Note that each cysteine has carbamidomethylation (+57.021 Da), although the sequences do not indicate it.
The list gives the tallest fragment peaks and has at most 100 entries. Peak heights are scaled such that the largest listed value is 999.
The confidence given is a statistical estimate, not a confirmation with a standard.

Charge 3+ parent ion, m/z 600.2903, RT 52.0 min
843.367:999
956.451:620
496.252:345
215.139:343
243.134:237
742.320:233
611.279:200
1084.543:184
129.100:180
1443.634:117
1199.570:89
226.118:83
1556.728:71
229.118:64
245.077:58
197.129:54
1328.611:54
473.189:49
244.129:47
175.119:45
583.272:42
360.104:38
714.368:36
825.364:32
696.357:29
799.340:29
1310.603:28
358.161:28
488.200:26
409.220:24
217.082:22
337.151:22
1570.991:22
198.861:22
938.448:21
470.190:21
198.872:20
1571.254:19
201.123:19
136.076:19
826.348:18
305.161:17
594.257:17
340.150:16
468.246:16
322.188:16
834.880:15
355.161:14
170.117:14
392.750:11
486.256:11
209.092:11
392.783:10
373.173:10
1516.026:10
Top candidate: LEIDEDKITMDSSFR
Certainty: firm
Could also be: none found
Elemental formula: C76H123N19O29S
Precursor error: +2.0 ppm
Share of listed intensity explained: 86%
Bonds covered: 13 of 14
Source protein: Acyl carrier protein (acpP, A0A0B7GWF3)
Protein positions: 16-30
Measured neutral mass: 1797.849 Da
Stretches of unproven order: L1-E2
Peak identities:
175.119 → y1
201.123 → int. ID-CO
215.139 → a2
217.082 → int. DE-CO
229.118 → int. ID
243.134 → b2
244.129 → int. DK
245.077 → int. DE
305.161 → y2-NH3
322.188 → y2
340.150 → int. EID-H2O
355.161 → int. EDK-H2O
358.161 → int. EID
360.104 → int. DED
373.173 → int. EDK
409.220 → y3
473.189 → int. IDED
486.256 → int. EDKI
488.200 → int. DEDK
496.252 → y4
594.257 → y5-NH3
611.279 → y5
742.320 → y6
825.364 → y7-H2O
826.348 → y7-NH3
834.880 → y14-NH3²⁺
843.367 → y7
938.448 → y8-H2O
956.451 → y8
1084.543 → y9
1199.570 → y10
1310.603 → y11-H2O
1328.611 → y11
1443.634 → y12
1556.728 → y13

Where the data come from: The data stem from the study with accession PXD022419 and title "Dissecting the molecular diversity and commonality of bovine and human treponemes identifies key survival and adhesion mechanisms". Recorded for this sample: organism: Treponema phagedenis; material: cell pellet. Enzyme: trypsin. Data were collected on Q Exactive.